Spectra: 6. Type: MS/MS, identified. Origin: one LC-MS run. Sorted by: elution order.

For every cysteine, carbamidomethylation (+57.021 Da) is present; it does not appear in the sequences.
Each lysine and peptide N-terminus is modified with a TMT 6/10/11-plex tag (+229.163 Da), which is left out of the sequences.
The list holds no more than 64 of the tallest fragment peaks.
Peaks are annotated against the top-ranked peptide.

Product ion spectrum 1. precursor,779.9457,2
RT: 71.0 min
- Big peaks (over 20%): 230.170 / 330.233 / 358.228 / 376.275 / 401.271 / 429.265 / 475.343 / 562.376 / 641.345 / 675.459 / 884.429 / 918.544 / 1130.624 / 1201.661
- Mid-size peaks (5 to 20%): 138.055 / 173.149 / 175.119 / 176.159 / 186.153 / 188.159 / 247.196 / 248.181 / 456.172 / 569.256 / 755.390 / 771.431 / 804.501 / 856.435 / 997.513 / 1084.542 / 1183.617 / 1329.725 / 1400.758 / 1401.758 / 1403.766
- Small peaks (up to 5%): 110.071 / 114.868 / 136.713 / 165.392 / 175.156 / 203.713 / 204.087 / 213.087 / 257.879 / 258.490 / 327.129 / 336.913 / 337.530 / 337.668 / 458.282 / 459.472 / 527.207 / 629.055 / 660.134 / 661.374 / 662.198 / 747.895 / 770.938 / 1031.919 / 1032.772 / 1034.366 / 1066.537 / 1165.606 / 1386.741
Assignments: 376.275 y1 +K; 475.343 y2 +V; 562.376 y3 +S; 675.459 y4 +I; 804.501 y5 +E; 918.544 y6 +N; 1130.624 y8 +PD; 1201.661 y9 +A; 358.228 b1 +Q; 429.265 b2 +A; 641.345 b4 +PD; 755.390 b5 +N; 884.429 b6 +E; 997.513 b7 +I; 1084.542 b8 +S; 1183.617 b9 +V; 1066.537 b8-H2O; 1165.606 b9-H2O; 330.233 a1; 401.271 a2; 856.435 a6; 770.938 precursor-H2O++; 771.431 precursor-NH3++; 213.087 PD internal; 327.129 PDN internal; 456.172 PDNE internal; 569.256 PDNEI internal; 230.170 whole tag
Plausible peptides: {"QAPDNEISVK": "very strong, 99%"}
Formula: C62[13C]8H117N15[15N]2O22
Error: +0.0 ppm
Share of listed intensity explained: 77%
Bond coverage: 8 of 9
Precursor neutral mass: 1557.877 Da
Stretches of unproven order: P3-D4

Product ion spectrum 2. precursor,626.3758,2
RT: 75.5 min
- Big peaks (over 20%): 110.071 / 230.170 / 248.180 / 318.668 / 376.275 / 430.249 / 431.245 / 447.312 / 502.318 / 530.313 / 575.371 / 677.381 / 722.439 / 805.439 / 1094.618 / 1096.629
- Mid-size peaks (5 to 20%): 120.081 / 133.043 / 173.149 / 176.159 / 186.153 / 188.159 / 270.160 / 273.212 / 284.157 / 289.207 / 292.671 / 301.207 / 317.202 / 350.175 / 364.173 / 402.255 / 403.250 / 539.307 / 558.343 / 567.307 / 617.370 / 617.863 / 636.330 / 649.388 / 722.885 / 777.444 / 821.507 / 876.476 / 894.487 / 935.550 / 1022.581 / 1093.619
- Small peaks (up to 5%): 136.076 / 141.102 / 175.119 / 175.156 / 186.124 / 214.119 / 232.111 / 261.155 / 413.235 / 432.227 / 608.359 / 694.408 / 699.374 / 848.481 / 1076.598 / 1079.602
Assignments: 376.275 y1 +K; 447.312 y2 +A; 575.371 y3 +Q; 722.439 y4 +F; 821.507 y5 +V; 935.550 y6 +N; 317.202 b1 +S; 431.245 b2 +N; 530.313 b3 +V; 677.381 b4 +F; 805.439 b5 +Q; 876.476 b6 +A; 558.343 y3-NH3; 413.235 b2-H2O; 289.207 a1; 403.250 a2; 502.318 a3; 649.388 a4; 777.444 a5; 848.481 a6; 617.370 precursor-H2O++; 617.863 precursor-NH3++; 120.081 imm F; 230.170 whole tag
Plausible peptides: {"SNVFQAK": "very strong, 99%"}
Formula: C51[13C]8H96N12[15N]2O15
Error: -1.5 ppm
Share of listed intensity explained: 52%
Bond coverage: 6 of 6
Precursor neutral mass: 1250.737 Da
Stretches of unproven order: none

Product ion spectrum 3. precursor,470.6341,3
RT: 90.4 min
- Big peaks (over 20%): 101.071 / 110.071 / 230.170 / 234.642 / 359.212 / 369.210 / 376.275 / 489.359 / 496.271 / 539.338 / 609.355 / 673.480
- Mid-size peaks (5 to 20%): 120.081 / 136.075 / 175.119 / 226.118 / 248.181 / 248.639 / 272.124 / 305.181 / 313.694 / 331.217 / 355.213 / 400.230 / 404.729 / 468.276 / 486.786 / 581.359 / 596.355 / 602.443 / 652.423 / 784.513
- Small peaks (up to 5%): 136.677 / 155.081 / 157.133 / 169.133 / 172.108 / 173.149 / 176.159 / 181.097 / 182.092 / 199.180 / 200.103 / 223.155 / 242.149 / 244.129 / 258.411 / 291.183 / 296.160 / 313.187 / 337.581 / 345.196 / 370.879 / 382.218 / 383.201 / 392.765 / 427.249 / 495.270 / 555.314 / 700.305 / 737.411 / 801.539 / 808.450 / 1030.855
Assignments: 376.275 y1 +K; 489.359 y2 +L; 602.443 y3 +L; 673.480 y4 +A; 801.539 y5 +Q; 359.212 b1 +E; 496.271 b2 +H; 248.639 b2++; 609.355 b3 +I; 305.181 b3++; 737.411 b4 +Q; 369.210 b4++; 808.450 b5 +A; 404.729 b5++; 784.513 y5-NH3; 331.217 a1; 468.276 a2; 581.359 a3; 172.108 QA-CO internal; 200.103 QA internal; 242.149 IQ internal; 313.187 IQA internal; 101.071 imm Q; 110.071 imm H; 230.170 whole tag
Plausible peptides: {"EHIQALLK": "very strong, 99%"}
Formula: C59[13C]8H114N14[15N]2O16
Error: -0.2 ppm
Share of listed intensity explained: 69%
Bond coverage: 7 of 7
Precursor neutral mass: 1408.880 Da
Stretches of unproven order: none

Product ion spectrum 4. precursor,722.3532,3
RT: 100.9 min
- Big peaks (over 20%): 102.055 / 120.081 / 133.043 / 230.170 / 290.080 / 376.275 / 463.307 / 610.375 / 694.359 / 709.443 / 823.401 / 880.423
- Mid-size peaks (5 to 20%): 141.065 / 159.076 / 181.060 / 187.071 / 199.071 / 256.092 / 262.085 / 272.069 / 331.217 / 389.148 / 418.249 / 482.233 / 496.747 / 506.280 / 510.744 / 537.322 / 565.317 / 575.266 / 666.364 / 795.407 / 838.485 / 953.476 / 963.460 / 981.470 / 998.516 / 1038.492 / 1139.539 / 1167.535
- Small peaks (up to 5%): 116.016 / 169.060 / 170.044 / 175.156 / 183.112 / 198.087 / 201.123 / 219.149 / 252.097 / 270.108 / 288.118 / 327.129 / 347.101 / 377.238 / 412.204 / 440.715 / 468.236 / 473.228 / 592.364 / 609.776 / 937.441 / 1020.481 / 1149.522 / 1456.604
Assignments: 376.275 y1 +K; 463.307 y2 +S; 610.375 y3 +F; 709.443 y4 +V; 838.485 y5 +E; 998.516 y6 +C; 331.217 b1 +T; 418.249 b2 +S; 565.317 b3 +F; 694.359 b4 +E; 823.401 b5 +E; 880.423 b6 +G; 981.470 b7 +T; 1038.492 b8 +G; 1167.535 b9 +E; 1456.604 b11 +CE; 592.364 y3-H2O; 963.460 b7-H2O; 1020.481 b8-H2O; 1149.522 b9-H2O; 537.322 a3; 666.364 a4; 795.407 a5; 953.476 a7; 1139.539 a9; 141.065 GT-H2O internal; 159.076 GT internal; 169.060 EG-H2O internal; 187.071 EG internal; 262.085 EC-CO internal; 270.108 EGT-H2O internal; 272.069 EC-H2O internal; 288.118 EGT internal; 290.080 EC internal; 347.101 GEC internal; 389.148 CEV internal; 102.055 imm E; 120.081 imm F; 133.043 imm C(cam); 230.170 whole tag
Plausible peptides: {"TSFEEGTGECEVFSK": "very strong, 99%"}
Formula: C88[13C]8H147N19[15N]2O33S
Error: -1.0 ppm
Share of listed intensity explained: 85%
Bond coverage: 14 of 14
Precursor neutral mass: 2164.038 Da
Stretches of unproven order: none

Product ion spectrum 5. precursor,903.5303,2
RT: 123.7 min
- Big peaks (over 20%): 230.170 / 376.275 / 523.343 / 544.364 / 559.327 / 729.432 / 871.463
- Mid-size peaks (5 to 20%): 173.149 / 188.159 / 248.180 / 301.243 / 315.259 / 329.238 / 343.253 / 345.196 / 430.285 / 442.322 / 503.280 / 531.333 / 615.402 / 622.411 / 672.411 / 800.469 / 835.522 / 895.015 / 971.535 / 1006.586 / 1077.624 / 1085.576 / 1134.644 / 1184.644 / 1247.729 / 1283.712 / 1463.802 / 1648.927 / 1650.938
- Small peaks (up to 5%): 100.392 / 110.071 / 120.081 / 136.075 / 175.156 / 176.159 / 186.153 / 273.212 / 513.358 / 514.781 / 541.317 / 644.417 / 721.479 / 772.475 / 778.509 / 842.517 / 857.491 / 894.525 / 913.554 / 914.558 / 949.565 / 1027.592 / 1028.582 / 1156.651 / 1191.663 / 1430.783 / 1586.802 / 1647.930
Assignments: 376.275 y1 +K; 523.343 y2 +F; 622.411 y3 +V; 721.479 y4 +V; 835.522 y6 +GG; 949.565 y7 +N; 1006.586 y8 +G; 1077.624 y9 +A; 1134.644 y10 +G; 1247.729 y11 +L; 1463.802 y13 +SE; 343.253 b1 +I; 430.285 b2 +S; 559.327 b3 +E; 672.411 b4 +L; 729.432 b5 +G; 800.469 b6 +A; 857.491 b7 +G; 971.535 b8 +N; 1085.576 b10 +GG; 1184.644 b11 +V; 1283.712 b12 +V; 1430.783 b13 +F; 541.317 b3-H2O; 315.259 a1; 531.333 a3; 644.417 a4; 772.475 a6; 1156.651 a11; 894.525 precursor-H2O++; 895.015 precursor-NH3++; 120.081 imm F; 230.170 whole tag
Plausible peptides: {"ISELGAGNGGVVFK": "very strong, 99%"}
Formula: C76[13C]8H138N18[15N]2O23
Error: +0.4 ppm
Share of listed intensity explained: 69%
Bond coverage: 12 of 13
Precursor neutral mass: 1805.046 Da
Stretches of unproven order: none

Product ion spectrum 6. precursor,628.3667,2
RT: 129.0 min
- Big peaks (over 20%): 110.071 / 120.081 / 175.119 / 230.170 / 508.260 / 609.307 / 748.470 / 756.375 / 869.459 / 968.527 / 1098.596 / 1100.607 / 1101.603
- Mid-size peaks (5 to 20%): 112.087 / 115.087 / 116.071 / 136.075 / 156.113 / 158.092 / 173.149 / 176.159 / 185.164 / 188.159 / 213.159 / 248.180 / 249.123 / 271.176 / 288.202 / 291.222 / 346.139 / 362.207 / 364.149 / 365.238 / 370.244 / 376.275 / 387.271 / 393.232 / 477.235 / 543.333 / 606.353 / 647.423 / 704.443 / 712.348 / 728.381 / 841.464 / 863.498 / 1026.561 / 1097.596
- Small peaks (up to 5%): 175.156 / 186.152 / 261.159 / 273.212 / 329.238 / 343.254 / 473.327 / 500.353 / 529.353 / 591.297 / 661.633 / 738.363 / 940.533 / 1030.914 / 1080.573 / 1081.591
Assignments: 175.119 y1 +R; 288.202 y2 +I; 387.271 y3 +V; 500.353 y4 +L; 647.423 y5 +F; 748.470 y6 +T; 863.498 y7 +D; 393.232 b1 +Y; 508.260 b2 +D; 609.307 b3 +T; 756.375 b4 +F; 869.459 b5 +L; 968.527 b6 +V; 158.092 y1-NH3; 271.176 y2-NH3; 370.244 y3-NH3; 591.297 b3-H2O; 738.363 b4-H2O; 365.238 a1; 728.381 a4; 841.464 a5; 940.533 a6; 185.164 LV-CO internal; 213.159 LV internal; 249.123 TF internal; 261.159 FL internal; 346.139 DTF-H2O internal; 362.207 TFL internal; 364.149 DTF internal; 477.235 DTFL internal; 112.087 imm R-NH3; 120.081 imm F; 136.075 imm Y; 230.170 whole tag
Plausible peptides: {"YDTFLVIR": "very strong, 99%"}
Formula: C57[13C]4H95N12[15N]O15
Error: +1.1 ppm
Share of listed intensity explained: 71%
Bond coverage: 7 of 7
Precursor neutral mass: 1254.719 Da
Stretches of unproven order: none

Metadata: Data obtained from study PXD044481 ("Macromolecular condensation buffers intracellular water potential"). In terms of species, the sample is from Mus musculus. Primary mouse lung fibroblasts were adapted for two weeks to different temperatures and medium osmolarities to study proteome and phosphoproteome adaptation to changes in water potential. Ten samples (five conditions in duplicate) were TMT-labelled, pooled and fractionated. Conditions of this sample: material: primary lung fibroblasts; tmt channels: control, hypoosmotic, hyperosmotic, low temperature, high temperature (duplicates) mixed in one run. Protease for the digest: trypsin. The instrument in this experiment was Q Exactive; ions were fragmented by HCD.